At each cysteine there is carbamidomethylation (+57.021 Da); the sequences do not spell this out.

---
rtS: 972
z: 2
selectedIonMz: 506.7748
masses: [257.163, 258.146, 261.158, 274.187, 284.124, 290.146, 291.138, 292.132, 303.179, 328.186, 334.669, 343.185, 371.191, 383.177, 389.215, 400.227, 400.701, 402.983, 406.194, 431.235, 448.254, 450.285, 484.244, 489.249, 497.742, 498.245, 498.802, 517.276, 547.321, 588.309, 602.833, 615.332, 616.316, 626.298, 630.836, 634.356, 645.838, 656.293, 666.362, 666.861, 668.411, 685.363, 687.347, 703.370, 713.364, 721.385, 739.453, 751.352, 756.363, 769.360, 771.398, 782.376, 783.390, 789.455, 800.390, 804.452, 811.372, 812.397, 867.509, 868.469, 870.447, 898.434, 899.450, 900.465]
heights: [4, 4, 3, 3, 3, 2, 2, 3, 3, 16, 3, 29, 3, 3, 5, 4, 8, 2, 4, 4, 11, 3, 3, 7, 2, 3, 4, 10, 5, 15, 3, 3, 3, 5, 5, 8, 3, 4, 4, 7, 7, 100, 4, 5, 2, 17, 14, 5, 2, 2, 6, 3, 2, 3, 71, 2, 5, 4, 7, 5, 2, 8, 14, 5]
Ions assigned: int(DPA) at 284.124; y2 at 290.146; b3 at 328.186; y6-NH3²⁺ at 334.669; y6²⁺ at 343.185; y3 at 389.215; y7²⁺ at 400.701; y4 at 517.276; y5 at 588.309; y6 at 685.363; y7-H2O at 782.376; y7 at 800.390; y8 at 899.450
Potential peptides:
1) LVDPAQVDR (almost certain)
Precursor mass error: +0.1 ppm | Share of listed intensity explained: 55% | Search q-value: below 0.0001 | Neutral mass: 1011.535 Da | Order not fixed by the main ion series: D8-R9

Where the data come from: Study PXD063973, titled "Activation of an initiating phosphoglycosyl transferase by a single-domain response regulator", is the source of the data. The sample originates from Myxococcus xanthus DK 1622. Recorded for this sample: strain: DK1622 background; material: cells. Enzymatic digestion was performed using trypsin. How were the spectra acquired? On Orbitrap Exploris 480, using HCD.